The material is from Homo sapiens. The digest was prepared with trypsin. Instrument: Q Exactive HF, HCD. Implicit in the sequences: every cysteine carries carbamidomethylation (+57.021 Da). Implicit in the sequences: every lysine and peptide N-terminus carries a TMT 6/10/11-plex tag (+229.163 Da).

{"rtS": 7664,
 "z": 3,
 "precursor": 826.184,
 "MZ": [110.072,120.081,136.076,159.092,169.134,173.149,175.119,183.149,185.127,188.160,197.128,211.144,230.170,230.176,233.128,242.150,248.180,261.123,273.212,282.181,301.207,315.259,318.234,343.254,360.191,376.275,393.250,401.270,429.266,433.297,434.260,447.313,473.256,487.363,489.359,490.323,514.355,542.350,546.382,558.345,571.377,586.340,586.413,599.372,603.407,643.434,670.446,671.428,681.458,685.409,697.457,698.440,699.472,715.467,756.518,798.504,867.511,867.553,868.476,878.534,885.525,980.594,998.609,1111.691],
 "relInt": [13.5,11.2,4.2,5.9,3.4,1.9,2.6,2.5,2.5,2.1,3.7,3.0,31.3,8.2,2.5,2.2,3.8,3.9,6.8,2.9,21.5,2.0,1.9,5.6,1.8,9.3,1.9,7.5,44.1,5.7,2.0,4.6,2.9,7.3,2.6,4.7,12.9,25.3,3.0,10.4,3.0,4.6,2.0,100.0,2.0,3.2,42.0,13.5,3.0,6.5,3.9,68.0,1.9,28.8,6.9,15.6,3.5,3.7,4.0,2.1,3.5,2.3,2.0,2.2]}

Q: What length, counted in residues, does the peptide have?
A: Number of residues: 18.

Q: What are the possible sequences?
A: QDLVISLLPYVLHPLVAK
P(correct): 99%

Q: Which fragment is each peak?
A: 376.275 [y1], 447.313 [y2], 546.382 [y3], 756.518 [y5], 473.256 [b2], 586.340 [b3], 685.409 [b4], 885.525 [b6], 998.609 [b7], 1111.691 [b8], 867.511 [b6-H2O], 980.594 [b7-H2O], 558.345 [a3], 110.072 [imm(H)], 136.076 [imm(Y)], 230.170 [intact tag]